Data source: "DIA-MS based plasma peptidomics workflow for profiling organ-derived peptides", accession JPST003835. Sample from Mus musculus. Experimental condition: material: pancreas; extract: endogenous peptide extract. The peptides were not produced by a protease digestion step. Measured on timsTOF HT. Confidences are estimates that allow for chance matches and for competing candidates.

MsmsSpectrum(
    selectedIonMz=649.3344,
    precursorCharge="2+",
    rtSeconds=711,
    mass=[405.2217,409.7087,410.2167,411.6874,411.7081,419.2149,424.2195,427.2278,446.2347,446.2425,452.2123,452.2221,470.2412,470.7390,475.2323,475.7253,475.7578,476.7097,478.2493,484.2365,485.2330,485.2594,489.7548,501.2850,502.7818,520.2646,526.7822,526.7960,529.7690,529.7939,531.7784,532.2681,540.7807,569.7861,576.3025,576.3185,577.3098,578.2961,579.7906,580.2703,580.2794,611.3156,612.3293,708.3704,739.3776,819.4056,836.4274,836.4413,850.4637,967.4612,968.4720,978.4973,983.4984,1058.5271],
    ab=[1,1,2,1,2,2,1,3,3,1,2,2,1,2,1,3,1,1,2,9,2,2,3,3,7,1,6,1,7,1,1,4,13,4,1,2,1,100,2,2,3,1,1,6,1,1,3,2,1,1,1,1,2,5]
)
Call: AAPPQEQKQMLG (confidence 90%)
Elemental formula: C55H92N16O18S | Calculated mass: 1296.6496 Da | Precursor mass error: +3.6 ppm | Cleavages seen: 4 of 11 | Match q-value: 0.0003 | Protein's organism: Mus musculus | Neutral mass: 1296.654 Da
Fragment assignments: 452.2123 is int. PPQE, 489.7548 is b9 2+, 501.2850 is int. KQML, 529.7690 is y9 2+, 569.7861 is y10-NH3 2+, 576.3185 is y5, 578.2961 is y10 2+, 580.2703 is int. PPQEQ, 611.3156 is int. PQEQK, 708.3704 is int. PPQEQK, 739.3776 is int. PQEQKQ, 978.4973 is b9, 1058.5271 is y9